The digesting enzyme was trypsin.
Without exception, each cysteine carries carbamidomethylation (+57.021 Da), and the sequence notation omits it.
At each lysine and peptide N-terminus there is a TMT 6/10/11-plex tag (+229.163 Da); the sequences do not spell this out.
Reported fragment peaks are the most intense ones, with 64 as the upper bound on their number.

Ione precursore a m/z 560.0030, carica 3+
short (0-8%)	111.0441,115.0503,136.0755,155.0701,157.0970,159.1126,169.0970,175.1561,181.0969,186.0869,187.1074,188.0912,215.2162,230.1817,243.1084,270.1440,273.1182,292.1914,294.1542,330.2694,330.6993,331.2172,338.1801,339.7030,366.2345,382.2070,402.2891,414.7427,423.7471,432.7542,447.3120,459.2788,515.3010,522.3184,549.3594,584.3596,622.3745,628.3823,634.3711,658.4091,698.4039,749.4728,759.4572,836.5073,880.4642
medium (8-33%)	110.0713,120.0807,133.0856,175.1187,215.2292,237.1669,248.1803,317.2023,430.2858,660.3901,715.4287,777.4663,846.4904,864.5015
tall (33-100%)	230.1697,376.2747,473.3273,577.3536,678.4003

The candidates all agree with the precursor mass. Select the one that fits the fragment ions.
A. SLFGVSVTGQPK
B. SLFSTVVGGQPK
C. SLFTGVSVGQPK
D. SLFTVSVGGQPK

D, peptide SLFTVSVGGQPK. Ion matches (b and y): 9 for A, 9 for B, 8 for C and 11 for D.

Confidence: 0.99
Fragment matches:
m/z 115.0503: internal-GG
m/z 120.0807: immonium F
m/z 157.0970: internal-VG
m/z 159.1126: internal-VS-CO
m/z 169.0970: internal-VS-H2O
m/z 186.0869: internal-GQ
m/z 187.1074: internal-VS
m/z 230.1697: whole tag
m/z 237.1669: y2++
m/z 243.1084: internal-GGQ
m/z 317.2023: b1
m/z 376.2747: y1
m/z 402.2891: a2
m/z 430.2858: b2
m/z 473.3273: y2
m/z 549.3594: a3
m/z 577.3536: b3
m/z 584.3596: y3-NH3
m/z 658.4091: y4
m/z 660.3901: b4-H2O
m/z 678.4003: b4
m/z 698.4039: y5-NH3
m/z 715.4287: y5
m/z 749.4728: a5
m/z 759.4572: b5-H2O
m/z 777.4663: b5
m/z 836.5073: a6
m/z 846.4904: b6-H2O
m/z 864.5015: b6